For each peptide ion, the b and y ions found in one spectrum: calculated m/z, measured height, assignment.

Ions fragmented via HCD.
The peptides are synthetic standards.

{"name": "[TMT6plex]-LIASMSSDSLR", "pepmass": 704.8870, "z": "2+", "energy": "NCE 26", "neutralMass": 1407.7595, "ms2": [[175.119,33,"y1+"],[288.203,7,"y2+"],[343.254,58,"b1+"],[375.235,100,"y3+"],[456.338,36,"b2+"],[527.375,21,"b3+"],[614.407,12,"b4+"],[664.326,7,"y6+"],[745.448,8,"b5+"],[795.367,8,"y7+"],[832.480,11,"b6+"],[882.399,20,"y8+"],[919.512,5,"b7+"],[953.436,45,"y9+"],[1034.539,80,"b8+"],[1066.520,62,"y10+"],[1121.571,15,"b9+"],[1234.655,10,"b10+"]]}

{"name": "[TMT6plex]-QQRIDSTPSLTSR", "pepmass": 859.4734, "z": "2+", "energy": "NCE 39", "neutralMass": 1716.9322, "ms2": [[175.119,58,"y1+"],[262.151,9,"y2+"],[358.229,26,"b1+"],[363.199,9,"y3+"],[381.211,6,"y7++"],[476.283,7,"y4+"],[486.287,13,"b2+"],[621.836,24,"b9++"],[642.388,13,"b3+"],[660.367,25,"y6+"],[678.378,19,"b10++"],[728.901,15,"b11++"],[755.473,6,"b4+"],[761.415,11,"y7+"],[772.418,12,"b12++"],[848.447,100,"y8+"],[870.500,80,"b5+"],[963.474,11,"y9+"],[1058.579,6,"b7+"],[1076.558,11,"y10+"],[1543.828,9,"b12+"]]}

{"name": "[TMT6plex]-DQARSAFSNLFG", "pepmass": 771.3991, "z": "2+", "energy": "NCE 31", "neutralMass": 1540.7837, "ms2": [[223.108,15,"y2+"],[336.192,1,"y3+"],[345.197,16,"b1+"],[429.735,4,"b6++"],[473.256,2,"b2+"],[503.269,4,"b7++"],[544.293,2,"b3+"],[546.785,6,"b8++"],[603.807,81,"b9++"],[660.349,100,"b10++"],[700.394,2,"b4+"],[733.883,63,"b11++"],[858.463,2,"b6+"],[1005.531,3,"b7+"],[1069.542,3,"y10+"],[1092.564,3,"b8+"],[1197.601,11,"y11+"],[1206.606,9,"b9+"],[1319.691,6,"b10+"]]}

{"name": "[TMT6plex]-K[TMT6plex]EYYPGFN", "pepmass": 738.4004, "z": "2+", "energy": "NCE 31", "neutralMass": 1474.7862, "ms2": [[133.061,9,"y1+"],[280.129,12,"y2+"],[434.203,55,"y4+"],[521.802,100,"b4++"],[570.329,17,"b5++"],[587.428,12,"b1+"],[597.267,6,"y5+"],[598.839,82,"b6++"],[672.374,58,"b7++"],[716.471,20,"b2+"],[879.534,47,"b3+"],[1042.597,93,"b4+"],[1196.672,11,"b6+"],[1343.740,5,"b7+"]]}

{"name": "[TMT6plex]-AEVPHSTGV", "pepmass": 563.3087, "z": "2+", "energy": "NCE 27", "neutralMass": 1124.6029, "ms2": [[175.108,4,"y2+"],[363.187,9,"y4+"],[382.219,74,"b5++"],[425.735,100,"b6++"],[430.250,7,"b2+"],[476.258,54,"b7++"],[500.246,5,"y5+"],[504.769,57,"b8++"],[529.318,42,"b3+"],[597.299,23,"y6+"],[626.371,10,"b4+"],[763.430,27,"b5+"],[850.462,5,"b6+"]]}

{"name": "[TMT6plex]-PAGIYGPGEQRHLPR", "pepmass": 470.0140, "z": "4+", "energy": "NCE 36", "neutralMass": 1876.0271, "ms2": [[175.119,13,"y1+"],[272.172,13,"y2+"],[363.869,20,"y9+++"],[382.876,2,"y10+++"],[385.256,4,"y3+"],[398.260,15,"b2+"],[403.741,18,"y6++"],[455.282,100,"b3+"],[468.262,3,"y7++"],[496.773,29,"y8++"],[522.315,10,"y4+"],[545.299,51,"y9++"],[568.366,70,"b4+"],[573.810,79,"y10++"],[655.342,48,"y11++"],[731.429,4,"b5+"]]}

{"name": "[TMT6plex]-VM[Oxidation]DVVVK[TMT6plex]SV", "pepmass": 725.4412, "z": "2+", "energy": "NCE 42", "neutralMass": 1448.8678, "ms2": [[329.239,100,"b1+"],[430.294,8,"y6++"],[476.274,3,"b2+"],[562.376,82,"y3+"],[591.301,31,"b3+"],[623.386,5,"b7++"],[661.445,63,"y4+"],[690.369,20,"b4+"],[760.513,37,"y5+"],[789.438,15,"b5+"],[859.581,31,"y6+"],[888.506,6,"b6+"],[974.608,14,"y7+"],[1121.644,3,"y8+"]]}

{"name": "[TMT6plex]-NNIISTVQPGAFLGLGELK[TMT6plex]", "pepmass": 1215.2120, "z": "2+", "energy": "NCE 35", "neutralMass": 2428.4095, "ms2": [[344.213,10,"b1+"],[376.276,35,"y1+"],[458.256,35,"b2+"],[489.360,22,"y2+"],[571.340,60,"b3+"],[618.402,8,"y3+"],[665.900,2,"y11++"],[675.424,32,"y4+"],[684.424,51,"b4+"],[771.456,30,"b5+"],[788.508,11,"y5+"],[845.529,39,"y6+"],[872.504,40,"b6+"],[873.504,8,"y15++"],[958.613,18,"y7+"],[971.572,36,"b7+"],[1099.631,67,"b8+"],[1105.682,16,"y8+"],[1176.719,8,"y9+"],[1196.684,2,"b9+"],[1233.740,9,"y10+"],[1253.705,3,"b10+"],[1324.742,5,"b11+"],[1330.793,100,"y11+"],[1458.852,16,"y12+"],[1471.811,5,"b12+"],[1584.895,5,"b13+"],[1641.916,3,"b14+"],[1658.968,7,"y14+"],[1746.000,17,"y15+"],[1755.000,3,"b15+"],[1859.084,6,"y16+"],[1941.064,2,"b17+"]]}

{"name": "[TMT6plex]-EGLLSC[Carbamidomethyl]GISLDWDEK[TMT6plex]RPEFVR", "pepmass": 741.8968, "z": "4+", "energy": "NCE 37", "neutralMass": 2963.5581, "ms2": [[175.119,35,"y1+"],[274.187,2,"y2+"],[324.179,1,"y5++"],[359.213,11,"b1+"],[387.575,25,"y7+++"],[402.230,1,"y6++"],[416.234,18,"b2+"],[421.256,14,"y3+"],[430.589,42,"y8+++"],[468.931,2,"y9+++"],[529.318,95,"b3+"],[530.958,100,"y10+++"],[569.300,4,"y11+++"],[580.859,14,"y7++"],[606.995,4,"y12+++"],[636.006,23,"y13+++"],[642.402,65,"b4+"],[645.380,34,"y8++"],[647.351,20,"y5+"],[673.700,9,"y14+++"],[692.707,10,"y15+++"],[702.893,6,"y9++"],[729.434,36,"b5+"],[746.051,11,"y16+++"],[773.412,6,"b16+++"],[775.062,14,"y17+++"],[795.933,54,"y10++"],[812.756,6,"y18+++"],[848.777,5,"b18+++"],[850.451,2,"y19+++"],[853.447,26,"y11++"],[869.458,5,"y20+++"],[889.465,16,"b6+"],[897.800,5,"b19+++"],[909.989,25,"y12++"],[930.823,15,"b20+++"],[946.487,65,"b7+"],[953.505,80,"y13++"],[1010.047,12,"y14++"],[1038.557,28,"y15++"],[1059.571,8,"b8+"],[1081.564,1,"b15++"],[1118.573,15,"y16++"],[1146.603,5,"b9+"],[1162.089,16,"y17++"],[1218.631,4,"y18++"],[1303.684,2,"y20++"],[1374.714,16,"b11+"],[1675.820,3,"b13+"]]}

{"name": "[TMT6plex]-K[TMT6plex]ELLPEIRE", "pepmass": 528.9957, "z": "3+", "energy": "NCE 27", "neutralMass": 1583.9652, "ms2": [[148.060,2,"y1+"],[294.218,5,"b1++"],[322.174,3,"y5++"],[358.739,17,"b2++"],[415.281,18,"b3++"],[417.246,55,"y3+"],[471.823,40,"b4++"],[520.349,2,"b5++"],[584.871,100,"b6++"],[641.413,6,"b7++"],[643.341,12,"y5+"],[756.425,3,"y6+"],[869.509,3,"y7+"],[942.639,1,"b4+"],[998.552,1,"y8+"]]}

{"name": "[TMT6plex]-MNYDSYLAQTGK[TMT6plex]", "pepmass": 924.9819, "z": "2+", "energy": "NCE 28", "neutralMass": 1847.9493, "ms2": [[361.211,32,"b1+"],[376.276,21,"y1+"],[433.297,38,"y2+"],[475.254,22,"b2+"],[534.345,45,"y3+"],[638.317,21,"b3+"],[662.403,33,"y4+"],[733.441,50,"y5+"],[753.344,100,"b4+"],[840.376,19,"b5+"],[846.525,30,"y6+"],[1003.439,22,"b6+"],[1009.588,16,"y7+"],[1096.620,73,"y8+"],[1116.523,35,"b7+"],[1187.560,20,"b8+"],[1211.647,20,"y9+"],[1315.619,23,"b9+"],[1374.710,12,"y10+"],[1416.667,11,"b10+"],[1473.688,6,"b11+"],[1488.753,15,"y11+"]]}